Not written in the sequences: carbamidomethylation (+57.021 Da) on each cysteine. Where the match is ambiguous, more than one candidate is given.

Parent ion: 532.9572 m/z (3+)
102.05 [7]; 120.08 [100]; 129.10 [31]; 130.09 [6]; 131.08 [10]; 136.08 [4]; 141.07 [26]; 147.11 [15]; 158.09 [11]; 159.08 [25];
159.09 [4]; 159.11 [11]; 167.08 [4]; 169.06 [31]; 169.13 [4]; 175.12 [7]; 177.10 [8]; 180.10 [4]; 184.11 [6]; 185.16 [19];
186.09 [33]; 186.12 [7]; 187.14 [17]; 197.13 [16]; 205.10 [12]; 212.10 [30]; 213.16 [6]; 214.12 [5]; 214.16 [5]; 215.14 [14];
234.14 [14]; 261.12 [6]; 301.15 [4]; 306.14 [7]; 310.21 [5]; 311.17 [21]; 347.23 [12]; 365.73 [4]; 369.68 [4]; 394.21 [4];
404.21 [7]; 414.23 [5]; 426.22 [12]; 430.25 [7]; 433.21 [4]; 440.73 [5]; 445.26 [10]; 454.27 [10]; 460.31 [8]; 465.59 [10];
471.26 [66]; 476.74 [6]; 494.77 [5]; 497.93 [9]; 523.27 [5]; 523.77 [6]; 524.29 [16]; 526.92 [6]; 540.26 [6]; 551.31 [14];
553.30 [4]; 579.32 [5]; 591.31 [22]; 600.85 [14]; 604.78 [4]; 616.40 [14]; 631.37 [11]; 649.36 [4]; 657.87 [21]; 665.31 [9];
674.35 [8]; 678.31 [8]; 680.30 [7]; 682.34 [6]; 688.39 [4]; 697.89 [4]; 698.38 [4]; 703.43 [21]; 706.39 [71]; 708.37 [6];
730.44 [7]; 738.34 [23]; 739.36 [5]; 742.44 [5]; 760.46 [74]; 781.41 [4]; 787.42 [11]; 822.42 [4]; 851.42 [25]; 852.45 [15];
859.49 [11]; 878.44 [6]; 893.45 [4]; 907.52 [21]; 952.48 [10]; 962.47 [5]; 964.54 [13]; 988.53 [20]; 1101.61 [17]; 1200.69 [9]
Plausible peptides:
1. ANPNVLEEVVKQEK	99%
Chemical formula: C69H117N19O24; Theoretical neutral mass: 1595.8519 Da; Mass error: -1.3 ppm; Neutral mass: 1595.850 Da; Residues whose order the peaks leave open: A1-N2, V10-K11, Q12-E13
Fragment matches: y1 147.11, y3 404.21, y5 631.37, y6 730.44, y6^2+ 365.73, y7 859.49, y7^2+ 430.25, y8 988.53, y8^2+ 494.77, y9 1101.61, y9^2+ 551.31, y10 1200.69, y10^2+ 600.85, y11^2+ 657.87, y12^2+ 706.39, y12^3+ 471.26, b2 186.09, y1-H2O 129.10, y1-NH3 130.09, y11-NH3^2+ 649.36, y12-NH3^2+ 697.89, b2-NH3 169.06, a2 158.09, int(PNV) 311.17, int(PNVLE) 553.30, int(PNVLEE) 682.34, imm E 102.05, y12-NH3^2+ isotope 698.38
Probably mixed in: TGFGSGVIISK, charge 2, m/z 533.30; its peaks: b2 159.08, y2 234.14, b3 306.14, y3 347.23, y4 460.31, y6 616.40, y7 703.43, y8 760.46, y9 907.52, y10 964.54

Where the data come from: Proteolytic enzyme: trypsin. Acquired on Orbitrap Exploris 480 with HCD.